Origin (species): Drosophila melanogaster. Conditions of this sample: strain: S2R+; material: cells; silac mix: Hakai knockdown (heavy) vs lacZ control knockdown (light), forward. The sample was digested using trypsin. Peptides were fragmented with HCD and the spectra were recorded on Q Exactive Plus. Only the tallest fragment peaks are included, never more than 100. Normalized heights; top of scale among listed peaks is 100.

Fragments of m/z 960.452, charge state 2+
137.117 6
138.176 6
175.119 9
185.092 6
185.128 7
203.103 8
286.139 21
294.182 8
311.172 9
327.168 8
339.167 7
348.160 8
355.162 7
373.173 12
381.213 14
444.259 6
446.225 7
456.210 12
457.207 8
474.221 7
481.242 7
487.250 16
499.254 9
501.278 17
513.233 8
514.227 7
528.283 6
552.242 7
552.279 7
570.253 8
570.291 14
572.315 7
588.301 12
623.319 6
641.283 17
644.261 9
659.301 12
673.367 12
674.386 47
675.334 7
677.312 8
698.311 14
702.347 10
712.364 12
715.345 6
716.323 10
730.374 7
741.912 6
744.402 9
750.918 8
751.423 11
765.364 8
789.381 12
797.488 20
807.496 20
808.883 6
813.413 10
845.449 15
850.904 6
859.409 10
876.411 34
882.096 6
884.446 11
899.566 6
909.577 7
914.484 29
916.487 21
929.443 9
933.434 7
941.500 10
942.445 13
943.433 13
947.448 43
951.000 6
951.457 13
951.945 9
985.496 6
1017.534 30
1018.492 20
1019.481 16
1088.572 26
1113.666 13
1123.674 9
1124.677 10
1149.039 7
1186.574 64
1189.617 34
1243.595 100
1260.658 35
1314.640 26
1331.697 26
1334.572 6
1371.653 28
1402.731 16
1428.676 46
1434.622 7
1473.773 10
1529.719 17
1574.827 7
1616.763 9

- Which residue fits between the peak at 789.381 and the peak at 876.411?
  The residue mass of serine (S) is 87.032, which matches the gap of 87.030.

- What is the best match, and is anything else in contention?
  TTTSTGGAGPAAASSSSFSFK (confidence 99%)

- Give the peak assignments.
  294.18	y(2)
381.21	y(3)
528.28	y(4)
702.35	y(6)
789.38	y(7)
876.41	y(8)
947.45	y(9)
1018.49	y(10)
1186.57	y(12)
1243.60	y(13)
1314.64	y(14)
1371.65	y(15)
1428.68	y(16)
1529.72	y(17)
765.36	y(17)^2
1616.76	y(18)
808.88	y(18)^2
859.41	y(19)^2
203.10	b(2)
677.31	b(8)
929.44	y(9)-18
185.09	b(2)-18
286.14	b(3)-18
373.17	b(4)-18
474.22	b(5)-18
659.30	b(8)-18
716.32	b(9)-18
951.46	prec-18^2
951.95	prec-17^2
311.17	internal-PAAA

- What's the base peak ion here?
  Peak m/z 1243.595 -> y(13): the last 13 residues (GPAAASSSSFSFK), charge 1+.